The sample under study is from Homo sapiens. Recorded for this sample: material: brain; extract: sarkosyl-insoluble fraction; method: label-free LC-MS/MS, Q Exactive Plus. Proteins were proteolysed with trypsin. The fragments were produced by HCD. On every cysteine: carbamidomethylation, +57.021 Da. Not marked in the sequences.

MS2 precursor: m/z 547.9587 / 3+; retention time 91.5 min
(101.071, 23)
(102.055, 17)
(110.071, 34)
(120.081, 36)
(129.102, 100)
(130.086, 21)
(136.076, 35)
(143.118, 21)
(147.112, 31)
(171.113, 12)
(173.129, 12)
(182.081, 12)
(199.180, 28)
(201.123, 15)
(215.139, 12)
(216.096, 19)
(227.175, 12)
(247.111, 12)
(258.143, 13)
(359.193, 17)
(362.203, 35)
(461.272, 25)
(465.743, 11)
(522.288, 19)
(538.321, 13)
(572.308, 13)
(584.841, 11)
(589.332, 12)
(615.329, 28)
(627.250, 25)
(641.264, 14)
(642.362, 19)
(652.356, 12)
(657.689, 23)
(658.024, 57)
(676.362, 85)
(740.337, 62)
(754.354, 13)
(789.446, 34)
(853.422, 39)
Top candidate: VCHTELLLSQVSQK
ID confidence: 99%
Molecular formula: C70H120N20O23S
Calculated mass: 1640.8556 Da
Precursor error: -0.8 ppm
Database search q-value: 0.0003
Source protein: Hamartin (TSC1, Q92574)
Measured neutral mass: 1640.854 Da
Stretches of unproven order: V1-E5, S12-Q13
Assignments:
immonium Q	101.071
immonium E	102.055
immonium H	110.071
y1-H2O	129.102
y1-NH3	130.086
y1	147.112
internal LS-CO	173.129
internal LL-CO	199.180
internal LS	201.123
internal SQ	216.096
internal LL	227.175
y2-NH3	258.143
y3	362.203
y4	461.272
y5-NH3	572.308
y5	589.332
b5	627.250
y6	676.362
b6	740.337
y7	789.446
b7	853.422